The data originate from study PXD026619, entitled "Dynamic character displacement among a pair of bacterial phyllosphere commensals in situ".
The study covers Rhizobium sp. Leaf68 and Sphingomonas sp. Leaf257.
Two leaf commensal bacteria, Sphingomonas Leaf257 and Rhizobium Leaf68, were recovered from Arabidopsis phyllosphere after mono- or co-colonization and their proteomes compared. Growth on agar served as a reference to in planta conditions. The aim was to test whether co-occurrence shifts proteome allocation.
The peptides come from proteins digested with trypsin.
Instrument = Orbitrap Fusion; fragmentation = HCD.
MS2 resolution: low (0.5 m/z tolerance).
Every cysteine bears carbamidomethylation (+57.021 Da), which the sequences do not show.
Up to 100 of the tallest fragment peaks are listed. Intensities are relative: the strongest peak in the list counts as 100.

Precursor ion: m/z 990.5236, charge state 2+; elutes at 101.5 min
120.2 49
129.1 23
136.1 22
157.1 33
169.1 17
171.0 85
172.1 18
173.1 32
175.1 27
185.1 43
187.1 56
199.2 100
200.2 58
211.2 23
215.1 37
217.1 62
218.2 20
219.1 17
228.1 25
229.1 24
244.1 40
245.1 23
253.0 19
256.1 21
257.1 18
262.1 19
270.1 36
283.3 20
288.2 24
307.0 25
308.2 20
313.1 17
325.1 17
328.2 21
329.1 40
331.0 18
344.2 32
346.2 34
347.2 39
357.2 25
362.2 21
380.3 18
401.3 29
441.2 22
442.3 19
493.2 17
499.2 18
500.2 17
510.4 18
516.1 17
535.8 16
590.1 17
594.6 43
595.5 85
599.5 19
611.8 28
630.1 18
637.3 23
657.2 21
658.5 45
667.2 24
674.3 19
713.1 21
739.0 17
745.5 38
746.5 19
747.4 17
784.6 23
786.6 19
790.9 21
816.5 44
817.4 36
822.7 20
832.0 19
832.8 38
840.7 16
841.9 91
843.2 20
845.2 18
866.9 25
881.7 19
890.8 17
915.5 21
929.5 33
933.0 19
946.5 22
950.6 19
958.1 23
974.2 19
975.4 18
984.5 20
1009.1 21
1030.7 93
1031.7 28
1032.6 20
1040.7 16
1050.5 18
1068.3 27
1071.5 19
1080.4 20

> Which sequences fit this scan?
TLFNSSSNVTLASAADLLR [0.99]

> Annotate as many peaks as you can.
1030.7,y10
187.1,a2
120.2,imm(F)
658.5,y6
816.5,y8
745.5,y7
215.1,b2
929.5,y9
157.1,y1-H2O
344.2,b3-H2O
401.3,y3
1031.7,y10 M+1
175.1,y1
288.2,y2
362.2,b3
746.5,y7 M+1
950.6,b9
516.1,y10²⁺ or y4

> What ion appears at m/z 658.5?
m/z 658.5 is due to y6, that is, the last 6 residues (AADLLR), charge 1+.

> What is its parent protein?
TonB-dependent receptor (SB4_03690, A0A147J1N5, Sphingomonas sanguinis), residues 163 to 181; number of other genes with the same peptide: 3.